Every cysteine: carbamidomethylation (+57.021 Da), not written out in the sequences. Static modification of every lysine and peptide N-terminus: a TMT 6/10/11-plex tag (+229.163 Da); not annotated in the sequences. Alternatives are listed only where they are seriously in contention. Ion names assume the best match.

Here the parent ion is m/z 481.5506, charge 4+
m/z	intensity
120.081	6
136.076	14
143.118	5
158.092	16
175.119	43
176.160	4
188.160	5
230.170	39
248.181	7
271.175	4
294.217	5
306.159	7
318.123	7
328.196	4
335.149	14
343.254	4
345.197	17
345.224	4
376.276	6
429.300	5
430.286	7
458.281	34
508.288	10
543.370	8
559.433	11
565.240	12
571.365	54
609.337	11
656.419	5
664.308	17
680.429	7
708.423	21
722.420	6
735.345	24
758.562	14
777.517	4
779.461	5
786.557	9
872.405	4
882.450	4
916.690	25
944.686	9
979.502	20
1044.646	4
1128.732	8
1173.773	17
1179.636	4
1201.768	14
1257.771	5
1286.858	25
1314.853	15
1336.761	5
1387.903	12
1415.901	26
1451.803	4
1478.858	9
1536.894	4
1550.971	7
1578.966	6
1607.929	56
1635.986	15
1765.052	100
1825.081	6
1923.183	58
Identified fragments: y1 +R = 175.119 | y3 +GL = 345.224 | y4 +Y = 508.288 | y5 +T = 609.337 | y6 +L = 722.420 | y7 +C = 882.450 | y8 +P = 979.502 | y9 +K = 1336.761 | b1++ +K = 294.217 | b2 +K = 944.686 | b4 +PC = 1201.768 | b5 +L = 1314.853 | b6 +T = 1415.901 | b7 +Y = 1578.966 | b8 +G = 1635.986 | y1-NH3 = 158.092 | y2-NH3 = 271.175 | y3-NH3 = 328.196 | a1 = 559.433 | a2 = 916.690 | a4 = 1173.773 | a5 = 1286.858 | a6 = 1387.903 | a7 = 1550.971 | parent = 1923.183 | Imm-Y = 136.076 | tag ion = 230.170
Suggested sequence: KKPCLTYGLR
Probability correct: 99%
Next best: -
Molecular formula: C79[13C]12H154N19[15N]3O20S; Error: -0.6 ppm; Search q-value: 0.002; Observed mass: 1922.173 Da

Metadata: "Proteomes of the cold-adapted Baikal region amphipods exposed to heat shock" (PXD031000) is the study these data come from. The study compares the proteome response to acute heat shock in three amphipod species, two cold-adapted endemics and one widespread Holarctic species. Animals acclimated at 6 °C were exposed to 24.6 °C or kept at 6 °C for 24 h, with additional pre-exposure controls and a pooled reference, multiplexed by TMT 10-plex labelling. Sample details: organism: Eulimnogammarus verrucosus; material: whole body; mixed conditions: heat shock (24.6 °C, 24 h), control 6 °C before and after exposition, pooled reference. The peptides come from proteins digested with trypsin. Note that the instrument was Q Exactive. Processing: isotope clusters collapsed and converted to charge 1; other peaks left as measured.